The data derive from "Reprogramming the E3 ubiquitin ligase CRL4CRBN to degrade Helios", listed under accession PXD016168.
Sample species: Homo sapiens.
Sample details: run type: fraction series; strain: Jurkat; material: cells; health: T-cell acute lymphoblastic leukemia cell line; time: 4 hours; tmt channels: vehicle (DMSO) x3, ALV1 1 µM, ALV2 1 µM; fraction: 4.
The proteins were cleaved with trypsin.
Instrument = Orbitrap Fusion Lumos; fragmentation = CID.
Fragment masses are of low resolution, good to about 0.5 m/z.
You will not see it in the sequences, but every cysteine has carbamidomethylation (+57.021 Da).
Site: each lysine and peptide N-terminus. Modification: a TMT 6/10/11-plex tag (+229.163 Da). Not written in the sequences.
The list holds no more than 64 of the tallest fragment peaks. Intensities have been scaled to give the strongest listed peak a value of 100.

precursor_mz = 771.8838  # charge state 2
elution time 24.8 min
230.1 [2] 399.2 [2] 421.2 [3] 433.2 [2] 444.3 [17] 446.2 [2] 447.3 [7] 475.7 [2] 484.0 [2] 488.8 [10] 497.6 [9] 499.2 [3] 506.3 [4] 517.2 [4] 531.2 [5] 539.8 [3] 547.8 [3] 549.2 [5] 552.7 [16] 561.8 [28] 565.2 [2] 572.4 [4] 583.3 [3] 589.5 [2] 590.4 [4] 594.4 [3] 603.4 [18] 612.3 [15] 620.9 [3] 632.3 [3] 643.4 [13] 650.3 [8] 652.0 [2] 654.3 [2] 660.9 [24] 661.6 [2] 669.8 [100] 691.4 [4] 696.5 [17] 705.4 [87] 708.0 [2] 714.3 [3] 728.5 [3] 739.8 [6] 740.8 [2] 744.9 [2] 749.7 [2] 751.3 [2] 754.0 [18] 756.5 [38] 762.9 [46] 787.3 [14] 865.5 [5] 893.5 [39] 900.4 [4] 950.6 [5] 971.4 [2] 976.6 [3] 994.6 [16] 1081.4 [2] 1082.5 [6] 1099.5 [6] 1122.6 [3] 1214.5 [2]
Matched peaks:
421.2  y4
444.3  b2
488.8  b7-H2O 2+
531.2  y5-H2O
549.2  y5
561.8  b8 2+
572.4  b3
603.4  b9-H2O 2+
612.3  b9 2+
632.3  y6-H2O
643.4  b4
650.3  y6
660.9  b10-H2O 2+
669.8  b10 2+
696.5  b11-H2O 2+
705.4  b11 2+
728.5  a5
756.5  b5
762.9  p-H2O 2+
787.3  y7
865.5  a6
893.5  b6
900.4  y8
971.4  y9
976.6  b7-H2O
994.6  b7
1081.4  y10-H2O
1082.5  y10-NH3
1099.5  y10
1122.6  b8
1214.5  y11
Best match: VDQALHTQTDAD, confident, 99%
Mods: only the fixed ones; Calculated monoisotopic mass: 1541.7525 Da; Precursor mass error: +0.4 ppm; Share of listed intensity explained: 81%; Cleavage: one end was not made by the enzyme